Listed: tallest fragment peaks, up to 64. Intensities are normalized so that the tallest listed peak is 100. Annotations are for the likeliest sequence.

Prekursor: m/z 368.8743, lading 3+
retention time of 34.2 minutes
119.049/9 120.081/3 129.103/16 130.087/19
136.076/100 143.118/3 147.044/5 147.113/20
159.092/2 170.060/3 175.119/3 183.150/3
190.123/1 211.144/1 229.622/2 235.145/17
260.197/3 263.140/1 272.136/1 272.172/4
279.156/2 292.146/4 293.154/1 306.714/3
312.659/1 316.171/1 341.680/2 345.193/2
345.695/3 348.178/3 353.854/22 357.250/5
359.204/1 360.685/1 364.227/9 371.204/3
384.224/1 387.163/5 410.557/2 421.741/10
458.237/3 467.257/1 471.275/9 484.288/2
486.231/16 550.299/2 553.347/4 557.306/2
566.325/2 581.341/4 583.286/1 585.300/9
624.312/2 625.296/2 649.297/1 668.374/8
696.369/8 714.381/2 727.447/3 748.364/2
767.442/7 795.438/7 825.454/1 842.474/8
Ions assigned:
m/z 147.113: y1
m/z 260.197: y2
m/z 357.250: y3
m/z 306.714: y5^2
m/z 727.447: y6
m/z 364.227: y6^2
m/z 842.474: y7
m/z 421.741: y7^2
m/z 471.275: y8^2
m/z 263.140: b2
m/z 649.297: b5
m/z 748.364: b6
m/z 129.103: y1-H2O
m/z 130.087: y1-NH3
m/z 825.454: y7-NH3
m/z 235.145: a2
m/z 183.150: internal PL-CO
m/z 211.144: internal PL
m/z 272.136: internal DR
m/z 371.204: internal DRV
m/z 387.163: internal DDR
m/z 486.231: internal VDDR
m/z 136.076: immonium Y
Peptide: YVDDRVPLK, probability 0.99
Modifications: none
Molecular formula: C50H81N13O15
Precursor error: +3.2 ppm
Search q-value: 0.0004
Organism: Danio rerio

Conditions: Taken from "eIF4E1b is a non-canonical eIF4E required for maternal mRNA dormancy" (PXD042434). The sample originates from Danio rerio. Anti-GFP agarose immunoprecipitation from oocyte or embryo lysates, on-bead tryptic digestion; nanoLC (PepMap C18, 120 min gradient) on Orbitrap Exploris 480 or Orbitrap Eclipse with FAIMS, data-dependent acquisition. The digestion used trypsin. Fragmentation technique: HCD.